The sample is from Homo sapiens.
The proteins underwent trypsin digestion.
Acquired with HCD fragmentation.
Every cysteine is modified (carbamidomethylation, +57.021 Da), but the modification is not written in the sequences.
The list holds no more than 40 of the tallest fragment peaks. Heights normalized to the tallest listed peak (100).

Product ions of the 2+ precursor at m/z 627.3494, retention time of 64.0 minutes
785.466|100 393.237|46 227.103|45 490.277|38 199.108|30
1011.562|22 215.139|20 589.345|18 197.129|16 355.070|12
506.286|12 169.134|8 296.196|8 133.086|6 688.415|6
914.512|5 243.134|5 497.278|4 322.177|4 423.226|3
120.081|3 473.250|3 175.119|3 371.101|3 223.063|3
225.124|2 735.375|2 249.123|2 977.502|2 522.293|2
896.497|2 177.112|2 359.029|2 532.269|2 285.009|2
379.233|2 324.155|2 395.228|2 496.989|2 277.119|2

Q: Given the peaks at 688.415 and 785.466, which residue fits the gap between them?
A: The residue matching the gap of 97.051 is proline (P), residue mass 97.053.

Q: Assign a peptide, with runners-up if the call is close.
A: ELPEPVVPFAR
Match probability: 0.99

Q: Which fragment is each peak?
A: 120.081: imm(F), 169.134: internal PV-CO, 175.119: y1, 197.129: internal PV, 199.108: internal PE-CO, 215.139: a2, 225.124: b2-H2O, 227.103: internal PE, 243.134: b2, 296.196: internal PVV, 322.177: b3-H2O, 324.155: internal PEP, 393.237: y7++, 423.226: internal PEPV, 473.250: y4-NH3, 490.277: y4, 497.278: y9-H2O++, 506.286: y9++, 522.293: internal PEPVV, 589.345: y5, 688.415: y6, 785.466: y7, 896.497: y8-H2O, 914.512: y8, 1011.562: y9